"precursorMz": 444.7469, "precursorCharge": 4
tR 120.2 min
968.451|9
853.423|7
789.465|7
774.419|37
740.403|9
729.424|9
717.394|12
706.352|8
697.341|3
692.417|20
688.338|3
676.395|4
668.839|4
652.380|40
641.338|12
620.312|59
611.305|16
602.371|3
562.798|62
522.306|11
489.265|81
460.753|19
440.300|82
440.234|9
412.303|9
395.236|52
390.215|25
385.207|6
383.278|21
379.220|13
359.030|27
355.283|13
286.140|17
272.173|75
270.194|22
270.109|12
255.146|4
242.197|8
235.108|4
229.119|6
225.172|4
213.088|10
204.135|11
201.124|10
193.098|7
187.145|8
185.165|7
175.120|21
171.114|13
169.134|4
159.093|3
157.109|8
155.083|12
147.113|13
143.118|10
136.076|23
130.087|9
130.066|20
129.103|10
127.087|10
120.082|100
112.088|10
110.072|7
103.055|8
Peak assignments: Imm-R-NH3 112.09 | Imm-F 120.08 | b2-NH3^2 127.09 | Imm-Y 136.08 | internal LG-CO 143.12 | internal GP 155.08 | y1-H2O 157.11 | internal LG 171.11 | y1 175.12 | internal VT 201.12 | internal PD 213.09 | a2 242.20 | y2-NH3 255.15 | internal GPD 270.11 | b2 270.19 | y2 272.17 | a3 355.28 | y6^2 379.22 | b3 383.28 | a4 412.30 | b4 440.30 | y7^2 460.75 | y8^2 489.27 | y9^2 562.80 | y10-H2O^2 611.31 | y10^2 620.31 | y5-NH3 641.34 | b6 652.38 | y11^2 668.84 | y12-H2O^2 688.34 | y6-NH3 740.40
Candidate sequences: {"RILGPDFGYVTREPR": "very high, 99%"}
Mods: none
Theoretical neutral mass: 1774.9479 Da
Precursor error: +6.0 ppm
Matched intensity: 67%
From protein: Protein-arginine deiminase type-3 (PADI3, Q9ULW8)
Organism: Homo sapiens
Neutral mass: 1774.958 Da

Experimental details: The specimen is from Homo sapiens. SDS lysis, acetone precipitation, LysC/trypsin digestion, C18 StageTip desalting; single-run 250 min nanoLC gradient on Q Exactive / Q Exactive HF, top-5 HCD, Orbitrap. Sample details: material: cell line; clinical group: cervical cancer; strain: ME180. Protein digestion was performed with trypsin. Fragmentation mode: HCD.